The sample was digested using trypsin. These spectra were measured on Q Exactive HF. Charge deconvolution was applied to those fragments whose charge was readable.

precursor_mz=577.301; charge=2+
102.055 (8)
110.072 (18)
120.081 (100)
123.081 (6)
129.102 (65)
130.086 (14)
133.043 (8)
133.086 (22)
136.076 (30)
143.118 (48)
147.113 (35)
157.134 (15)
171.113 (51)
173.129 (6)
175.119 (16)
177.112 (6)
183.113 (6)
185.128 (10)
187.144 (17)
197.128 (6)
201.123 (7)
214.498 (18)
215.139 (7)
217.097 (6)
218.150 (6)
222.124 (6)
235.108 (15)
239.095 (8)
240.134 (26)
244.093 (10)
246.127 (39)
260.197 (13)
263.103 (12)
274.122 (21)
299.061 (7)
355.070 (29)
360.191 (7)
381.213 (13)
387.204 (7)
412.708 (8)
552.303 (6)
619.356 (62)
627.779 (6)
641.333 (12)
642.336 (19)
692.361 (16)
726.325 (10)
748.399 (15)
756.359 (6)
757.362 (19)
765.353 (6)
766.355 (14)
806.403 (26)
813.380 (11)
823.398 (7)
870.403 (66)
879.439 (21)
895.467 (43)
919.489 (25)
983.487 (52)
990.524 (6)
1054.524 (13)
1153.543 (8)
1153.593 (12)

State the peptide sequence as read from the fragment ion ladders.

For the precursor at m/z 577.301 in charge state 2+, the neutral mass is 1152.587 Da.

y series, read from the C-terminus, beginning at water plus a proton (19.018):
y1 147.113: +128.095 = K
y2 260.197: +113.084 = L/I
y4 552.303: +292.106 = a gap that may be E + Y (this step gives no order)
y6 813.380: +261.077 = a gap that may be C(+57.02) + T, or M(+15.99) + N (this step gives no order)
y7 870.403: +57.023 = G
y8 983.487: +113.084 = L/I
y9 1054.524: +71.037 = A
From the last y ion to the whole peptide (MH+): 99.07 = V

The b ions, taken from the N-terminus, build up from a proton (1.007):
b2 171.113: +170.106 = a gap that may be A + V, or G + L/I (this step gives no order)
b ion 765.353: +594.240 = an open gap
MH+ less water exceeds the last b ion by 370.23, corresponding to an open gap

b 765.353 plus y 552.303 differs from the neutral mass plus two protons by 163.05 = Y
b 765.353 plus y 260.197 differs from the neutral mass plus two protons by 129.05 = E

That gives VALG[261.077 Da]YELK; these steps do not settle the rest. Any L could be I.

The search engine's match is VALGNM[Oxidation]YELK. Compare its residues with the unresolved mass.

261.077 Da is NM[Oxidation], whose residues add up to 261.078.
Whole peptide: calculated 1152.585 Da, measured 1152.587.

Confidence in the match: firm, 99%
Identified fragments:
Imm-E: 102.06
y1-H2O: 129.10
y1-NH3: 130.09
Imm-Y: 136.08
a2: 143.12
y1: 147.11
b2: 171.11
y2: 260.20
y4: 552.30
b7: 765.35
y7-CH4SO: 806.40
y6: 813.38
y7: 870.40
y8-CH4SO: 919.49
y8: 983.49
y9-CH4SO: 990.52
y9: 1054.52
parent: 1153.59